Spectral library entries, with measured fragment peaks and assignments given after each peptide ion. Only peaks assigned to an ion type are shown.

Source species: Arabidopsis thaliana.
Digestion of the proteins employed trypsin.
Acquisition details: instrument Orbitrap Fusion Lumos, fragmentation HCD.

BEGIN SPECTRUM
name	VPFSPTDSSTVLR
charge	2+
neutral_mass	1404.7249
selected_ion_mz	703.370
mass/charge & norm. int. & assignment \\
120.080 & 1467 & immonium F \\
169.133 & 2124 & a2 \\
175.118 & 3021 & y1 \\
197.128 & 4204 & b2 \\
217.133 & 3229 & int. PF-CO \\
245.128 & 3227 & int. PF \\
288.203 & 644 & y2 \\
332.161 & 3118 & int. PFS \\
431.232 & 690 & b4 \\
488.260 & 1369 & y9²⁺ \\
522.768 & 1151 & y10-H2O²⁺ \\
531.778 & 653 & y10²⁺ \\
653.835 & 1472 & y12²⁺ \\
662.386 & 1942 & y6 \\
777.411 & 1200 & y7 \\
878.459 & 1792 & y8 \\
975.514 & 9999 & y9 \\
1062.547 & 6432 & y10 \\
1209.614 & 4765 & y11 \\
1306.676 & 1086 & y12 \\
END SPECTRUM
Posterior probability: 0.99

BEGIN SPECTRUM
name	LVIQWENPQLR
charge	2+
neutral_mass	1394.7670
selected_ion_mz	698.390
mass/charge & norm. int. & assignment \\
175.120 & 1894 & y1 \\
185.165 & 5507 & a2 \\
213.160 & 5922 & b2 \\
242.150 & 3242 & int. IQ \\
513.316 & 2912 & y4 \\
627.361 & 4545 & y5 \\
756.404 & 5634 & y6 \\
942.483 & 9999 & y7 \\
1070.552 & 6078 & y8 \\
END SPECTRUM
Posterior probability: 0.99

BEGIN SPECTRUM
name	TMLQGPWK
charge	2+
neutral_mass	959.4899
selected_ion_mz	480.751
mass/charge & norm. int. & assignment \\
129.102 & 4758 & y1-H2O \\
147.112 & 3894 & y1 \\
159.091 & 2575 & immonium W \\
205.100 & 9491 & a2 \\
233.095 & 4760 & b2 \\
283.140 & 1908 & int. QGP \\
430.245 & 1911 & y3 \\
487.266 & 5546 & y4 \\
598.302 & 3964 & y5-NH3 \\
615.322 & 2815 & y5 \\
728.409 & 9999 & y6 \\
END SPECTRUM
Posterior probability: 0.99

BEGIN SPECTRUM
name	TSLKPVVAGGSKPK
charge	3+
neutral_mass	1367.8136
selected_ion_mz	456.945
mass/charge & norm. int. & assignment \\
129.102 & 9999 & y1-H2O \\
161.091 & 1507 & a2 \\
189.086 & 1514 & b2 \\
244.165 & 2347 & y2 \\
273.120 & 1805 & int. AGGS \\
516.313 & 1677 & y5 \\
573.336 & 8212 & y6 \\
626.386 & 6410 & b6 \\
644.372 & 5825 & y7 \\
725.455 & 2037 & b7 \\
939.554 & 1616 & y10 \\
END SPECTRUM
Posterior probability: 0.99

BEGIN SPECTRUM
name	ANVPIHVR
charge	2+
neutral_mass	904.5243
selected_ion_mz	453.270
mass/charge & norm. int. & assignment \\
110.072 & 606 & immonium H \\
158.093 & 908 & a2 \\
169.061 & 1565 & b2-NH3 \\
175.119 & 2009 & y1 \\
186.088 & 9125 & b2 \\
274.189 & 508 & y2 \\
311.197 & 2259 & y5²⁺ \\
394.222 & 618 & y3-NH3 \\
411.248 & 1764 & y3 \\
524.331 & 1327 & y4 \\
604.356 & 608 & y5-NH3 \\
621.386 & 9999 & y5 \\
720.456 & 733 & y6 \\
END SPECTRUM
Posterior probability: 0.99

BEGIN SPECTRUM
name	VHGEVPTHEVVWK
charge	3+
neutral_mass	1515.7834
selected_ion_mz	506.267
mass/charge & norm. int. & assignment \\
110.071 & 9401 & immonium H \\
129.102 & 8305 & y1-H2O \\
130.086 & 4015 & y1-NH3 \\
147.112 & 5893 & y1 \\
159.091 & 7577 & immonium W \\
237.134 & 9999 & b2 \\
333.192 & 5346 & y2 \\
423.198 & 3846 & b4 \\
473.245 & 6063 & y12³⁺ \\
473.580 & 6304 & y12³⁺ 13C \\
493.738 & 9105 & b9²⁺ \\
498.269 & 4610 & y8²⁺ \\
543.272 & 5670 & b10²⁺ \\
660.371 & 3385 & y5 \\
995.527 & 3951 & y8 \\
END SPECTRUM
Posterior probability: 0.99